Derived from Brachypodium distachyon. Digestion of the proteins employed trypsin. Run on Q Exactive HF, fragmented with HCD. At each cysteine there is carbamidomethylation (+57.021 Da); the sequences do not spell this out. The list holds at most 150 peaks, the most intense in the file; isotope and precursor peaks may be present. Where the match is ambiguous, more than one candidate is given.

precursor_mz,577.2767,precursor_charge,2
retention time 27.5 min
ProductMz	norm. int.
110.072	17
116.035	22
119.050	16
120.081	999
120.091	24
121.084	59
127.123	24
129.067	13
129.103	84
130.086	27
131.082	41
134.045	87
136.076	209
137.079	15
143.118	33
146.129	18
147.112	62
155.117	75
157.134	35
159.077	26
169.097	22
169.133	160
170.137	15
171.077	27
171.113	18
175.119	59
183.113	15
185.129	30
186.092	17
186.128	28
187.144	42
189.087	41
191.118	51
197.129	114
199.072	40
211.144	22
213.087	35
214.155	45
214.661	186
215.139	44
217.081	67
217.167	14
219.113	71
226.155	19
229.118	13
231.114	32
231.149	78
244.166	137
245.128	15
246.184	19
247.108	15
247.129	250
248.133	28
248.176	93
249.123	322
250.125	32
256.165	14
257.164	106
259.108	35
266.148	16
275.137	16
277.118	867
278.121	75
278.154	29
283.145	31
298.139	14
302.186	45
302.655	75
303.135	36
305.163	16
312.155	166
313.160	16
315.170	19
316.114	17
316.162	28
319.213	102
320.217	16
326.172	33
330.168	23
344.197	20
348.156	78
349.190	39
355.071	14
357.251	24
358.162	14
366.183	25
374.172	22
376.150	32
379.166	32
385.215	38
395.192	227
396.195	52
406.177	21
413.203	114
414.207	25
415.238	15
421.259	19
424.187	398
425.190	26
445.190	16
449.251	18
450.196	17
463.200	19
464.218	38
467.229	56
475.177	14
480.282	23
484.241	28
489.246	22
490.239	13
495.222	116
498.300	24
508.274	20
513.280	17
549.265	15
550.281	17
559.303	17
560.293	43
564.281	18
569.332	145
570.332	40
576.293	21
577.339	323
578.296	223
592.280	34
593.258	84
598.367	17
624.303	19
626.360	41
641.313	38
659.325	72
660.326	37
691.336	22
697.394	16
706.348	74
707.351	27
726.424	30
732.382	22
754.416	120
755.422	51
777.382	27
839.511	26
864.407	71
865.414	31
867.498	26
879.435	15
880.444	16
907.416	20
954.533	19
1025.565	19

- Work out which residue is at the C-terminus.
  Aspartate, D.

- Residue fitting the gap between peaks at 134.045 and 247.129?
  The difference is 113.084, which corresponds to leucine or isoleucine (L/I), residue mass 113.084.

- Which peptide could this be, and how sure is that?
  FEFAPVDTID (0.99)

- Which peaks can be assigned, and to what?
  116.035 -> y1-H2O, 120.081 -> imm. F, 121.084 -> imm. F M+1, 134.045 -> y1, 169.097 -> int AP, 169.133 -> int PV-CO, 170.137 -> int PV-CO M+1, 187.144 -> int TI-CO, 189.087 -> int DT-CO, 191.118 -> int FA-CO, 197.129 -> int PV, 199.072 -> int DT-H2O, 215.139 -> int TI, 217.081 -> int DT, 219.113 -> int FA, 229.118 -> y2-H2O, 247.129 -> y2, 248.133 -> y2 M+1, 249.123 -> a2, 250.125 -> a2 M+1, 259.108 -> b2-H2O, 277.118 -> b2, 278.121 -> b2 M+1, 312.155 -> int PVD, 313.160 -> int PVD M+1, 330.168 -> y3-H2O, 348.156 -> int EFA, 406.177 -> b3-H2O, 413.203 -> int PVDT, 414.207 -> int PVDT M+1, 424.187 -> b3, 425.190 -> b3 M+1, 445.190 -> y4-H2O, 463.200 -> y4, 467.229 -> a4, 495.222 -> b4, 564.281 -> a5, 592.280 -> b5, 641.313 -> y6-H2O, 659.325 -> y6, 660.326 -> y6 M+1, 691.336 -> b6, 907.416 -> b8

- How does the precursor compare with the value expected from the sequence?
  From the calculated m/z, 577.2742, an error of +4.3 ppm follows.

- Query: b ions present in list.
  b2, b3, b4, b5, b6 and b8.

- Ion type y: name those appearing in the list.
  y1, y2, y4 and y6.